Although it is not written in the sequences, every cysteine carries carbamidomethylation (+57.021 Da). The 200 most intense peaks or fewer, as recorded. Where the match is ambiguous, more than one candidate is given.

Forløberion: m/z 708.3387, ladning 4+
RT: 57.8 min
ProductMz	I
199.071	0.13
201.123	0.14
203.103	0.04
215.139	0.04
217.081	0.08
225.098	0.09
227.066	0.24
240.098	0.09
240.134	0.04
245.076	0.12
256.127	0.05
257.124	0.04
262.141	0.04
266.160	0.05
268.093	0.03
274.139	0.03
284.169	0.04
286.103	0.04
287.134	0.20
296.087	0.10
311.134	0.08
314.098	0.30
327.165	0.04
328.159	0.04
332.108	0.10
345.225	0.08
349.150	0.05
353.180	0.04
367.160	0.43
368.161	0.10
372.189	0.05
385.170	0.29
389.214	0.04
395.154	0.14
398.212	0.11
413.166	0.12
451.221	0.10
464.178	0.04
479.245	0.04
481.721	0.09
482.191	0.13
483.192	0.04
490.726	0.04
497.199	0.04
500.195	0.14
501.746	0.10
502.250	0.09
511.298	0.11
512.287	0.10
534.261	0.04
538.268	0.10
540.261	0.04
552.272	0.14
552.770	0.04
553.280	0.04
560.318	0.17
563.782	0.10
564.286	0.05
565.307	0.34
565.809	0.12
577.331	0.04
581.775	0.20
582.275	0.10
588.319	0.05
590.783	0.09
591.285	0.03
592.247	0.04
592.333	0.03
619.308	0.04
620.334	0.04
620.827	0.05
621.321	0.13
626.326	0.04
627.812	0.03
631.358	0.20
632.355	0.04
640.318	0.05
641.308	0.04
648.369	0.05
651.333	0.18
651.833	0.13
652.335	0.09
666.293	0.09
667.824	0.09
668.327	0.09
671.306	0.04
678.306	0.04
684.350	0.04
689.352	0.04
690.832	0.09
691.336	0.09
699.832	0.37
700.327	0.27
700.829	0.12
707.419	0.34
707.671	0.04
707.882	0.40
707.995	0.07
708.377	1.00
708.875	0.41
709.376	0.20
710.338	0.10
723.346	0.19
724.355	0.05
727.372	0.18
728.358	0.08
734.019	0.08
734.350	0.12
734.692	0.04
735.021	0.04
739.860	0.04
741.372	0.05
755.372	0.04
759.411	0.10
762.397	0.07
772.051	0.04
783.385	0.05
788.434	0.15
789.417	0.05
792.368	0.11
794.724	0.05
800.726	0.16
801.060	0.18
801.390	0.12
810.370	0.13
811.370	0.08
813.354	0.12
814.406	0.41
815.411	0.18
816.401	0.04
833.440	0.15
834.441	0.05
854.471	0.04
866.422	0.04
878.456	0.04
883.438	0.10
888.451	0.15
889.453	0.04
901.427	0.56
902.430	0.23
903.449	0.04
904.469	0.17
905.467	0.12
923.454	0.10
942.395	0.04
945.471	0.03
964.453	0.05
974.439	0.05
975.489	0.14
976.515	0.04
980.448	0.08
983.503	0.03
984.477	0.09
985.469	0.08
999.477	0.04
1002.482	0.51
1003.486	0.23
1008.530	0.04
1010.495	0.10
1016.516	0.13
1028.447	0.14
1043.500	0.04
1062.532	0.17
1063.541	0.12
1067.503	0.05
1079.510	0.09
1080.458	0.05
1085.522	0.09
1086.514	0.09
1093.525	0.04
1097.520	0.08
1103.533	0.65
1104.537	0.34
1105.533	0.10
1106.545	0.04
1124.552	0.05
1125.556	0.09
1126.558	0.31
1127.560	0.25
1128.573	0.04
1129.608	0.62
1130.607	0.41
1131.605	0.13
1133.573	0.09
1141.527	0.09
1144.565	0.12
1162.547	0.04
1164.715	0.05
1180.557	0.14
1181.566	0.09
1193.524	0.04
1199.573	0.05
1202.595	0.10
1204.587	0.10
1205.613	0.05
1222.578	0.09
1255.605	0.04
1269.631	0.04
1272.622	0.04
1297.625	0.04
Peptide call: EDSVSLN(+0.98)GNHSVLSSTVTTSSTDLNHK
P(correct): 75%
Not ruled out: EDSVSLNGN(+0.98)HSVLSSTVTTSSTDLNHK [10%]
The peaks do not settle the modification site.
Protein: Transcription factor 12 (TCF12, Q99081)
Measured neutral mass: 2829.326 Da
Assigned peaks (top candidate):
y2 +HK	284.17
y3 +N	398.21
y4 +L	511.30
y5 +D	626.33
y6 +T	727.37
y7 +S	814.41
y8 +S	901.43
y8^2+	451.22
y9 +T	1002.48
y9^2+	501.75
y10 +T	1103.53
y10^2+	552.27
y11 +V	1202.60
y21^3+	734.02
y23^3+ +SL	800.73
b2 +ED	245.08
b3 +S	332.11
y2-H2O	266.16
y6-NH3	710.34
y9-H2O	984.48
y10-H2O	1085.52
y10-NH3	1086.51
b2-H2O	227.07
b3-H2O	314.10
b4-H2O	413.17
b5-H2O	500.20
a2	217.08
internal SVS-H2O	256.13
internal SVS	274.14
y9^2+ 13C	502.25
y10^2+ 13C	552.77
y21^3+ 13C	734.35
y23^3+ 13C	801.06
y23^3+ 13C2	801.39
y7 13C	815.41
y8 13C	902.43
y9 13C	1003.49
y10 13C	1104.54
y10 13C2	1105.53
y10 13C3	1106.55
Another precursor seems to contribute: TGQPMIHIYLDK (2+), giving y2 262.14, b3 287.13, b8 878.46, y9 1129.61, b11 1269.63

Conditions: This sample is of Homo sapiens origin. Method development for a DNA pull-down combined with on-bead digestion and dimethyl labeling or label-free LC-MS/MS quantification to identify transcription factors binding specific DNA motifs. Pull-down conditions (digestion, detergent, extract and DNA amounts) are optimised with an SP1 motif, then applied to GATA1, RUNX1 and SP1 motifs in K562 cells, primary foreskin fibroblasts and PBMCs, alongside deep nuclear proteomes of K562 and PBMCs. Conditions of this sample: method: label-free. enzyme=trypsin. Precursor fragmentation: HCD.